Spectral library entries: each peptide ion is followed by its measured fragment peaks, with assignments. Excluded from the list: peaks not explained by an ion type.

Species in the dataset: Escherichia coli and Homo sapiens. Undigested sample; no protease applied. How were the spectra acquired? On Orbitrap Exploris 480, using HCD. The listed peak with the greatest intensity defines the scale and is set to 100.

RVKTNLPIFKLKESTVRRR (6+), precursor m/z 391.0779
#1 {120.081, 100%} (b2-NH3^2+)
#2 {175.120, 25%} (y1)
#3 {256.177, 12%} (b2)
#4 {291.673, 15%} (b5-NH3^2+)
#5 {300.185, 12%} (b5^2+)
#6 {347.723, 20%} (b6-H2O^2+)
#7 {348.215, 35%} (b6-NH3^2+)
#8 {356.727, 24%} (b6^2+)
#9 {384.271, 16%} (b3)
#10 {387.742, 27%} (y6^2+)
#11 {388.240, 35%} (prec-NH3^6+)
#12 {388.410, 30%} (prec-NH3^6+ isotope)
#13 {405.255, 42%} (b7^2+)
#14 {424.935, 30%} (y10^3+)
#15 {452.261, 35%} (y7^2+)
#16 {473.957, 65%} (y11^3+)
#17 {511.654, 13%} (y12^3+)
#18 {516.308, 37%} (y8^2+)
#19 {544.000, 25%} (y13^3+)
#20 {544.337, 29%} (y13^3+ isotope)
#21 {564.342, 22%} (y9-NH3^2+)
#22 {572.850, 71%} (y9^2+)
#23 {599.363, 17%} (b5)
#24 {628.384, 12%} (y10-NH3^2+)
#25 {636.896, 19%} (y10^2+)
#26 {710.433, 11%} (y11^2+)
#27 {712.452, 12%} (b6)
Est. probability: 0.99

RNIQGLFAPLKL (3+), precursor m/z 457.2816
#1 {120.081, 59%} (imm(F))
#2 {132.102, 2%} (y1)
#3 {141.102, 2%} (int AP-CO)
#4 {169.098, 4%} (int AP)
#5 {183.149, 12%} (int PL-CO)
#6 {186.087, 1%} (int QG)
#7 {191.118, 12%} (int FA-CO)
#8 {211.144, 12%} (int PL)
#9 {219.113, 7%} (int FA)
#10 {235.671, 14%} (y4^2+)
#11 {242.185, 7%} (y2-H2O)
#12 {243.169, 3%} (y2-NH3)
#13 {256.651, 8%} (b4^2+)
#14 {260.197, 36%} (y2)
#15 {271.152, 9%} (b2)
#16 {271.188, 2%} (y5^2+)
#17 {276.647, 2%} (b5-NH3^2+)
#18 {282.180, 3%} (int APL)
#19 {285.162, 10%} (b5^2+)
#20 {316.164, 4%} (int FAP)
#21 {318.182, 2%} (int GLF)
#22 {339.239, 22%} (int PLK)
#23 {341.705, 1%} (b6^2+)
#24 {344.723, 1%} (y6^2+)
#25 {356.240, 7%} (a3)
#26 {373.281, 6%} (y3)
#27 {384.235, 14%} (b3)
#28 {401.262, 19%} (y7^2+)
#29 {410.278, 4%} (int APLK)
#30 {429.250, 3%} (int LFAP)
#31 {452.321, 2%} (y4-H2O)
#32 {470.334, 56%} (y4)
#33 {484.299, 2%} (a4)
#34 {495.269, 1%} (b4-NH3)
#35 {512.294, 12%} (b4)
#36 {541.367, 18%} (y5)
#37 {552.289, 6%} (b5-NH3)
#38 {569.316, 100%} (b5)
#39 {654.404, 22%} (a6)
#40 {665.372, 6%} (b6-NH3)
#41 {682.400, 59%} (b6)
#42 {688.440, 21%} (y6)
#43 {801.474, 8%} (a7)
#44 {812.446, 3%} (b7-NH3)
#45 {829.468, 15%} (b7)
#46 {858.544, 6%} (y8)
#47 {872.516, 3%} (a8)
#48 {900.511, 4%} (b8)
Est. probability: 0.99

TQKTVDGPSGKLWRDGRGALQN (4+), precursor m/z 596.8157
#1 {133.061, 41%} (y1)
#2 {173.129, 56%} (int TV-CO)
#3 {186.123, 17%} (int GK)
#4 {201.124, 20%} (int TV)
#5 {202.119, 12%} (a2)
#6 {212.103, 13%} (b2-H2O)
#7 {230.114, 83%} (b2)
#8 {444.247, 22%} (int KTVD)
#9 {459.258, 12%} (b4)
#10 {552.297, 29%} (y15^3+)
#11 {571.306, 74%} (y16^3+)
#12 {592.315, 25%} (prec-H2O^4+)
#13 {592.561, 36%} (prec-NH3^4+)
#14 {592.813, 39%} (prec-NH3^4+ isotope)
#15 {609.648, 14%} (y17^3+)
#16 {634.833, 10%} (y11-NH3^2+)
#17 {642.669, 12%} (y18^3+)
#18 {643.342, 29%} (y11^2+)
#19 {655.337, 10%} (b6-H2O)
#20 {673.352, 29%} (b6)
#21 {676.355, 29%} (y19^3+)
#22 {715.388, 20%} (y7)
#23 {719.051, 97%} (y20^3+)
#24 {727.389, 29%} (y13-NH3^2+)
#25 {730.378, 19%} (b7)
#26 {735.901, 51%} (y13^2+)
#27 {770.905, 39%} (y14-NH3^2+)
#28 {779.416, 100%} (y14^2+)
#29 {819.429, 22%} (y15-NH3^2+)
#30 {827.943, 37%} (y15^2+)
#31 {847.941, 42%} (y16-NH3^2+)
#32 {856.453, 88%} (y16^2+)
#33 {905.455, 33%} (y17-NH3^2+)
#34 {913.968, 81%} (y17^2+)
#35 {954.990, 14%} (y18-NH3^2+)
#36 {963.504, 29%} (y18^2+)
#37 {997.510, 10%} (b19-NH3^2+)
#38 {1005.027, 10%} (y19-H2O^2+)
#39 {1005.513, 17%} (y19-NH3^2+)
#40 {1014.026, 35%} (y19^2+)
Est. probability: 0.99

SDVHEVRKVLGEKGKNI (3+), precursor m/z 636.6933
#1 {110.071, 73%} (imm(H))
#2 {132.102, 10%} (y1)
#3 {175.071, 12%} (a2)
#4 {186.124, 14%} (int KG)
#5 {187.072, 13%} (int GE)
#6 {203.066, 33%} (b2)
#7 {229.118, 28%} (y2-NH3)
#8 {237.135, 18%} (int VH)
#9 {246.145, 36%} (y2)
#10 {411.197, 19%} (a4)
#11 {412.205, 11%} (b7^2+)
#12 {431.262, 12%} (y4)
#13 {439.194, 29%} (b4)
#14 {476.254, 29%} (b8^2+)
#15 {516.783, 9%} (b9-H2O^2+)
#16 {525.789, 41%} (b9^2+)
#17 {536.318, 70%} (y14^3+)
#18 {559.361, 11%} (y5)
#19 {568.238, 25%} (b5)
#20 {569.341, 84%} (y15^3+)
#21 {582.330, 34%} (b10^2+)
#22 {607.682, 13%} (y16^3+)
#23 {612.878, 12%} (y11-NH3^2+)
#24 {613.379, 16%} (y11-NH3^2+ isotope)
#25 {630.691, 40%} (prec-H2O^3+)
#26 {631.021, 100%} (prec-NH3^3+)
#27 {670.396, 9%} (y6-H2O)
#28 {670.922, 38%} (y12^2+)
#29 {675.368, 14%} (b12^2+)
#30 {726.444, 13%} (y13-H2O^2+)
#31 {726.932, 21%} (y13-NH3^2+)
#32 {728.401, 10%} (y7-NH3)
#33 {730.404, 16%} (b13-H2O^2+)
#34 {735.444, 73%} (y13^2+)
#35 {739.414, 32%} (b13^2+)
#36 {745.419, 42%} (y7)
#37 {767.919, 18%} (b14^2+)
#38 {795.465, 20%} (y14-NH3^2+)
#39 {803.972, 87%} (y14^2+)
#40 {823.454, 11%} (b15-NH3^2+)
#41 {831.968, 62%} (b15^2+)
#42 {841.481, 9%} (y8-NH3)
#43 {853.504, 20%} (y15^2+)
#44 {858.504, 41%} (y8)
#45 {888.987, 12%} (b16^2+)
#46 {889.485, 17%} (b16^2+ isotope)
#47 {1050.573, 10%} (b9)
Est. probability: 0.99

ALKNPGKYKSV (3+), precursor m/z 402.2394
#1 {118.086, 9%} (y1)
#2 {136.076, 34%} (imm(Y))
#3 {157.134, 100%} (a2)
#4 {185.129, 16%} (b2)
#5 {187.108, 6%} (y2-H2O)
#6 {205.117, 14%} (y2)
#7 {283.177, 16%} (int PGK)
#8 {333.214, 6%} (y3)
#9 {356.231, 8%} (int LKN)
#10 {378.562, 8%} (y10^3+)
#11 {379.201, 5%} (int YKS)
#12 {389.727, 15%} (y7^2+)
#13 {427.267, 21%} (b4)
#14 {446.242, 11%} (int PGKY)
#15 {446.750, 6%} (y8^2+)
#16 {496.269, 15%} (y4)
#17 {500.800, 5%} (b9^2+)
#18 {502.284, 7%} (y9-NH3^2+)
#19 {507.285, 5%} (b5-NH3)
#20 {510.797, 43%} (y9^2+)
#21 {567.348, 12%} (y10^2+)
#22 {574.335, 16%} (int PGKYK)
#23 {624.376, 11%} (y5)
#24 {661.369, 8%} (int PGKYKS)
#25 {681.400, 12%} (y6)
#26 {778.446, 62%} (y7)
#27 {892.487, 20%} (y8)
Est. probability: 0.99